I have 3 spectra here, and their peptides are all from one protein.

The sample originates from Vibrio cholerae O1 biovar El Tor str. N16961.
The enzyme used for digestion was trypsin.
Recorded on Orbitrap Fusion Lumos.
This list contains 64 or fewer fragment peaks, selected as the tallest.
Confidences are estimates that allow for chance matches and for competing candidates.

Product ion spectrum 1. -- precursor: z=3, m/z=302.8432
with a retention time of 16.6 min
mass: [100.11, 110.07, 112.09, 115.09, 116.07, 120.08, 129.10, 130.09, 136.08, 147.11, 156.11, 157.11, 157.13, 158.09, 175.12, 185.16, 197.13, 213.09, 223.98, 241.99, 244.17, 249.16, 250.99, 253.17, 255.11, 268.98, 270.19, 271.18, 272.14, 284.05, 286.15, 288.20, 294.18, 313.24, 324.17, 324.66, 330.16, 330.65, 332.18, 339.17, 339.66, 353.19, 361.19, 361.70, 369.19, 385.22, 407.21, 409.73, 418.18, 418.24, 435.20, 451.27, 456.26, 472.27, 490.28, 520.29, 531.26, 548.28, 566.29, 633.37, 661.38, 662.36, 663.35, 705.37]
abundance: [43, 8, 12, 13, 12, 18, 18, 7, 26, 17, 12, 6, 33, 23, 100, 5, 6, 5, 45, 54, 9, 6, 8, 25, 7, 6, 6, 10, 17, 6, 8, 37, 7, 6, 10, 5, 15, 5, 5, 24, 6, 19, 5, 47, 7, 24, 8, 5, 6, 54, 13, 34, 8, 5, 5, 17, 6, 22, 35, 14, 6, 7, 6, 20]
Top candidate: AIRDYLR
ID confidence: 0.99
Marked peaks:
112.09 immonium R-NH3
136.08 immonium Y
157.11 y1-H2O
157.13 a2
158.09 y1-NH3
175.12 y1
270.19 y2-H2O
271.18 y2-NH3
272.14 internal RD
288.20 y2
313.24 a3
353.19 y5-NH3²⁺
361.70 y5²⁺
385.22 internal IRD
409.73 y6-NH3²⁺
418.24 y6²⁺
435.20 internal RDY
451.27 y3
456.26 b4
548.28 y4-H2O
566.29 y4
705.37 y5-NH3

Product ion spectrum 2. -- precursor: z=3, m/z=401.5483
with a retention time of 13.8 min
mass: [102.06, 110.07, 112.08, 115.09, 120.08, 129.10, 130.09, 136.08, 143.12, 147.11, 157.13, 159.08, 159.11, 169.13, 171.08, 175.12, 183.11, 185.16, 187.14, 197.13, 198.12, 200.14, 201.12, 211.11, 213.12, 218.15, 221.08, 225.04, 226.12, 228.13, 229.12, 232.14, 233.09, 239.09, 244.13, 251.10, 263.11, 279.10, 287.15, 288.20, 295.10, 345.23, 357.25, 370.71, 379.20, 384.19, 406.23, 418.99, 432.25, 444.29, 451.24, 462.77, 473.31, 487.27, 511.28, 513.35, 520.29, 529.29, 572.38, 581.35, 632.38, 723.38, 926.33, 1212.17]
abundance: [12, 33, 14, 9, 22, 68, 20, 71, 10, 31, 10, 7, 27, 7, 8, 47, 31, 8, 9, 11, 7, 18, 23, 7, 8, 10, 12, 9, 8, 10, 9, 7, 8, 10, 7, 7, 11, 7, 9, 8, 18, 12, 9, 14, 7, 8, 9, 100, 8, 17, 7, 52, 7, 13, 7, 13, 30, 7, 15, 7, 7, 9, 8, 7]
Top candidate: YDLAPRPQSR
ID confidence: 0.99
Marked peaks:
136.08 immonium Y
175.12 y1
244.13 y4²⁺
251.10 a2
279.10 b2
370.71 y6²⁺
406.23 y7²⁺
462.77 y8²⁺
487.27 y4
511.28 y9-H2O²⁺
520.29 y9²⁺
723.38 y6-NH3

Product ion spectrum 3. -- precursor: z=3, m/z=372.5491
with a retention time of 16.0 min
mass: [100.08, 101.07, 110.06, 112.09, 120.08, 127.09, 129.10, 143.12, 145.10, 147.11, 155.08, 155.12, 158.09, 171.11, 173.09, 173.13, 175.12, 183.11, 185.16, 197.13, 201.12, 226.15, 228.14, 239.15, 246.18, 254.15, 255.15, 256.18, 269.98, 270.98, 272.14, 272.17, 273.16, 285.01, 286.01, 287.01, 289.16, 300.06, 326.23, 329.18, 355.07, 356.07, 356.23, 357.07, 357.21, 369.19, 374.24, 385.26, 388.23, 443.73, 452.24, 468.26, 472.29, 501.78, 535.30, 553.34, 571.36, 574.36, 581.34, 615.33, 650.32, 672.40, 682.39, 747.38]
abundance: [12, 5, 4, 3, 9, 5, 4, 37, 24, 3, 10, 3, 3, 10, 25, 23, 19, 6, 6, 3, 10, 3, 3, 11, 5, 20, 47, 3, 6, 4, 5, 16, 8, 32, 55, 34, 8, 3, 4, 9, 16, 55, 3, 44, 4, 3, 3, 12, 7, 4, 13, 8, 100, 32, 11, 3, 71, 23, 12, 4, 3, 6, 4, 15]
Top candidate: LVRPDFVNR
ID confidence: 0.99
Marked peaks:
112.09 immonium R-NH3
120.08 immonium F
158.09 y1-NH3
175.12 y1
185.16 a2
272.14 y2-NH3
289.16 y2
388.23 y3
443.73 y7-NH3²⁺
452.24 y7²⁺
501.78 y8²⁺
535.30 y4
553.34 a5
581.34 b5
650.32 y5
747.38 y6

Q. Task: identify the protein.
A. Ribonuclease E (rne, Q9KQG8).

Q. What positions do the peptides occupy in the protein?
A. AIRDYLR (217-223), LVRPDFVNR (246-254), YDLAPRPQSR (827-836).

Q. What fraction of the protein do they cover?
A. Out of 1052 residues, 26; that is 2%.